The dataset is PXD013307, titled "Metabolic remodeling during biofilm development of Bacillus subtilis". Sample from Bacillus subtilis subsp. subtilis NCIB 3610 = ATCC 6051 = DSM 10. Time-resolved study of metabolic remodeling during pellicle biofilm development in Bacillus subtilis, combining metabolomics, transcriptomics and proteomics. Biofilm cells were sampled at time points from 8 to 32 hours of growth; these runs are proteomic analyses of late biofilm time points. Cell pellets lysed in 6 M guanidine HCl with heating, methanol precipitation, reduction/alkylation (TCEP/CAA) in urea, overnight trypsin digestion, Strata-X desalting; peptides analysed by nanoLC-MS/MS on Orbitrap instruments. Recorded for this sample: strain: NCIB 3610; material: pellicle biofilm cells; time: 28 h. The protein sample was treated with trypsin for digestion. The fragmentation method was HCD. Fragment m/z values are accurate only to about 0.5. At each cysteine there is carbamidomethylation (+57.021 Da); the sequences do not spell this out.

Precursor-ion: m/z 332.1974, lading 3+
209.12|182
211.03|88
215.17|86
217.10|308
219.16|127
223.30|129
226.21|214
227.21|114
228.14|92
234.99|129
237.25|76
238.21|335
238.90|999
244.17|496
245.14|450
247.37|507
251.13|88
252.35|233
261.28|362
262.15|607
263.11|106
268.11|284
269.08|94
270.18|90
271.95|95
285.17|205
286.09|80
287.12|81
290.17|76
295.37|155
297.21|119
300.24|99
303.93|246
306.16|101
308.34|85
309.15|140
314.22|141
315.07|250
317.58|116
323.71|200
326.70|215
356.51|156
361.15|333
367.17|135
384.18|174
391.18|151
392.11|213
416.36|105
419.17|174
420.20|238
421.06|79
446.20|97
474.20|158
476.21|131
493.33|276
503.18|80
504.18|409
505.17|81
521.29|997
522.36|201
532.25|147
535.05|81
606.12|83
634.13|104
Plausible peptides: {"QRVHIVDK": "95%"}
Mods: none; Calculated mass: 993.5720 Da; Precursor mass error: -1.6 ppm; Protein: UDP-glucose 6-dehydrogenase TuaD (tuaD, O32271); Measured neutral mass: 993.570 Da; Order taken from the database: Q1-R2, D7-K8
Fragment annotation: 521.29 (b(4)); 262.15 (y(2)); 261.28 (b(4)²⁺); 361.15 (y(3)); 268.11 (b(2)-NH3); 285.17 (b(2)); 522.36 (b(4) isotope); 384.18 (b(3)); 474.20 (y(4)); 367.17 (b(3)-NH3 or b(6)²⁺); 306.16 (y(5)²⁺)